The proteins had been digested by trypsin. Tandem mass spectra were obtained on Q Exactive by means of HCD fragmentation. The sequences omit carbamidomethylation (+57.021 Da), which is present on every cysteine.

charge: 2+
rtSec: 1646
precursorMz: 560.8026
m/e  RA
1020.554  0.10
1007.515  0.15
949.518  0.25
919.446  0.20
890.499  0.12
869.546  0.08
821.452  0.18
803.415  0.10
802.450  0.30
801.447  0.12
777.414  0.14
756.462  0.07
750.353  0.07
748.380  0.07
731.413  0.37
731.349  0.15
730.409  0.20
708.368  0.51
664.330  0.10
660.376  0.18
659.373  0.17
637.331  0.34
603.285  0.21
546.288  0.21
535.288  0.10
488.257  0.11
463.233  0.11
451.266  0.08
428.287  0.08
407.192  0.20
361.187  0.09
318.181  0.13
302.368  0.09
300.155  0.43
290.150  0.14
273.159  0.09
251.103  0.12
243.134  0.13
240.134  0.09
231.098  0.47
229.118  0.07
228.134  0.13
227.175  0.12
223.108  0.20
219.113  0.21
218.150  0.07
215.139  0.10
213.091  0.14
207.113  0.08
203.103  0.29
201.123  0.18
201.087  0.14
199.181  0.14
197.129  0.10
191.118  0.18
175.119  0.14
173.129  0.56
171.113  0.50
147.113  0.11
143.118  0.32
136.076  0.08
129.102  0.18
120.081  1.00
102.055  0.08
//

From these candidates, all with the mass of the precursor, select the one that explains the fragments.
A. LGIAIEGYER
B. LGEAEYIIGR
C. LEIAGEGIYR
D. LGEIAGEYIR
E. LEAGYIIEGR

D.

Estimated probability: 99%
Interpreted peaks: {"102.055": "Imm-E", "136.076": "Imm-Y", "143.118": "a2", "171.113": "b2", "175.119": "y1", "300.155": "b3", "451.266": "y3", "637.331": "y5", "708.368": "y6", "821.452": "y7", "1007.515": "y9"}
Likely also present: VAFAAIAEQAK, charge 2, m/z 559.82; its peaks: y1 147.113, y2 218.150, b3 318.181, y5 546.288, y6 659.373, y7 730.409, y8 801.447